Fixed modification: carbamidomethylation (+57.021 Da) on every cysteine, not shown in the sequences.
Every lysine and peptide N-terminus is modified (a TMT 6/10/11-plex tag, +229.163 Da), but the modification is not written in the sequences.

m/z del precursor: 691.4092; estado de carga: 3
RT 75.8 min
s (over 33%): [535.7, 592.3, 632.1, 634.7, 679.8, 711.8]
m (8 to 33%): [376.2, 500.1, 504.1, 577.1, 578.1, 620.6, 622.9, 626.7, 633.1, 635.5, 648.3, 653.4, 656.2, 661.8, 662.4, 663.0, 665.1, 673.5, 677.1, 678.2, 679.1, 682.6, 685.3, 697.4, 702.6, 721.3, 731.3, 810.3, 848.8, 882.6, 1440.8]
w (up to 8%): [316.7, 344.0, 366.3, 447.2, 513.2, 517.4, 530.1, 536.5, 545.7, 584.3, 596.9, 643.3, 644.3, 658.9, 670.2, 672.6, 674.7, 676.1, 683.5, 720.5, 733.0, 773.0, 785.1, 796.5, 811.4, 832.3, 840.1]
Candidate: LGIAILN(deam)GGNSTVQQK - 0.90
Chemical formula: C85[13C]8H160N22[15N]2O28 | Precursor mass error: +0.7 ppm | Matched intensity: 38% | Backbone bonds with an ion: 12 of 15 | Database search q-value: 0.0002 | Protein match: Ryanodine receptor 2 (Ryr2, E9Q401) | Protein positions: 3760-3775 | Measured neutral mass: 2071.206 Da | Order not fixed by the main ion series: L1-I3, N7-G8
Fragment ions: 316.7 (y3++) | 366.3 (y4++) | 376.2 (y1) | 504.1 (y2) | 513.2 (b3) | 517.4 (y7++) | 545.7 (y8++) | 577.1 (b10++) | 584.3 (b4) | 620.6 (b11++) | 632.1 (y3 or y10++) | 662.4 (b12-H2O++) | 685.3 (prec-H2O+++) | 697.4 (b5) | 711.8 (b13-H2O++) | 721.3 (b13++) | 731.3 (y4) | 785.1 (b14++) | 810.3 (b6) | 811.4 (b6 isotope) | 832.3 (y5) | 848.8 (b15++) | 1440.8 (b13)

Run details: Origin (species): Mus musculus. Protein digestion was performed with trypsin. Note that fragmentation was by CID. Fragments were measured at unit resolution, so match them within 0.5 m/z.